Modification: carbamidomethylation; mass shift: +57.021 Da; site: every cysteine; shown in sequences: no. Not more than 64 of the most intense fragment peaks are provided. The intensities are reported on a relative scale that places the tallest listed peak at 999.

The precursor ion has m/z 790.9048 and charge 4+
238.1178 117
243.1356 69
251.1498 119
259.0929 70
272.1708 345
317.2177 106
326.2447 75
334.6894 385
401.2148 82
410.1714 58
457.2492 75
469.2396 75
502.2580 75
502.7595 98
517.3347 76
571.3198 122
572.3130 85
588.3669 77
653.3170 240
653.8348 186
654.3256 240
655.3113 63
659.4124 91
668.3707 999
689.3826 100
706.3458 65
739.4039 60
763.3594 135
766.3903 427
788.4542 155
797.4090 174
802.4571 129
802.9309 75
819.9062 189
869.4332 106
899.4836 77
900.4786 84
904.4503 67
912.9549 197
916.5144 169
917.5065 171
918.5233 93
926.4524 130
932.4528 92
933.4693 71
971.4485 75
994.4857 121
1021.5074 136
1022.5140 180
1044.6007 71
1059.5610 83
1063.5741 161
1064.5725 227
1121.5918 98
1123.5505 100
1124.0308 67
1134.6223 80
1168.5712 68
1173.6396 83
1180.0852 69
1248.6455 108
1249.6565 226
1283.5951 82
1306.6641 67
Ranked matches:
1. IVLFDTLLEEYSVLNKDNQEEPGLEPR	almost certain
Elemental formula: C141H222N34O48
Intensity explained: 46%
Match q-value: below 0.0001
Protein: CAAX prenyl protease (Zmpste24, G3HCM4)
Residues: 277-303
Taxon: Cricetulus griseus
Observed mass: 3159.590 Da
Order not shown by the fragments: I1-L3, F4-T6, N18-Q19, G23-L24, P26-R27
Identified fragments:
243.14,int(LE)
259.09,int(EE)
272.17,y2+
326.24,b3+
334.69,y6++
401.21,y3+
571.32,y5+
668.37,y6+
689.38,b6+
706.35,y12++
763.36,y13++
797.41,y7+
802.46,b7+
819.91,y14++
869.43,y15++
904.45,y16-NH3++
912.95,y16++
926.45,y8+
994.49,y17++
1044.60,b9+
1123.55,y19++
1168.57,y10+
1173.64,b10+
1180.09,y20++
1283.60,y11+
Probable co-eluting peptide: HLVMGDIPSAVNAFQEAASLLGK, 3+, precursor 790.08. Ions: b2+ 251.15, y3+ 317.22, y5+ 517.33, y6+ 588.37, y7+ 659.41, b7+ 766.39, y8+ 788.45, y9+ 916.51, b10+ 1021.51, y10+ 1063.57

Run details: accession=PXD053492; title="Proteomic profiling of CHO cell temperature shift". The sample under study is from Cricetulus griseus. The study asks how lowering culture temperature changes the proteome of a monoclonal antibody-producing CHO-K1 cell line. Shake-flask cultures were grown at 37 °C, and after 48 h some flasks were shifted to 31 °C while the others stayed at 37 °C. Cells were sampled for label-free LC-MS/MS proteomics. Sample conditions: strain: CHO-K1 (monoclonal antibody producing); material: cells; medium: SFM-II; treatment: 37 °C (no shift). Digestion enzyme: trypsin. Spectra from Orbitrap Eclipse, fragmentation method HCD.